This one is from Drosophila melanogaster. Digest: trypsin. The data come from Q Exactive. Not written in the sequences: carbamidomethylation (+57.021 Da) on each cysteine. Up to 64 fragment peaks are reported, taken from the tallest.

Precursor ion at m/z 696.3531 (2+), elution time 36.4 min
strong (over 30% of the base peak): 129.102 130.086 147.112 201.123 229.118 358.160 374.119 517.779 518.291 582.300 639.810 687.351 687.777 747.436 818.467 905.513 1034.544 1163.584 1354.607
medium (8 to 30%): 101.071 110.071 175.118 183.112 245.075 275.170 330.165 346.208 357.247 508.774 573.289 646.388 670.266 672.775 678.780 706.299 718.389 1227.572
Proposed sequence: IDEESATKATAQK (prob. 99%)
Molecular formula: C57H98N16O24
Calculated mass: 1390.6940 Da
Precursor mass error: -1.7 ppm
Explained intensity: 80%
Cleavages seen: 11 of 12
Observed mass: 1390.692 Da
Order not fixed by the main ion series: A9-T10
Fragment assignments: 101.071 immonium Q, 129.102 y1-H2O, 130.086 y1-NH3, 147.112 y1, 201.123 a2, 229.118 b2, 245.075 internal DE, 275.170 y2, 330.165 a3, 346.208 y3, 358.160 b3, 374.119 internal DEE, 508.774 y10-H2O(2+), 517.779 y10(2+), 518.291 y5, 573.289 y11-H2O(2+), 582.300 y11(2+), 639.810 y12(2+), 646.388 y6, 687.351 parent-H2O(2+), 747.436 y7, 818.467 y8, 905.513 y9, 1034.544 y10, 1163.584 y11, 1227.572 b12-H2O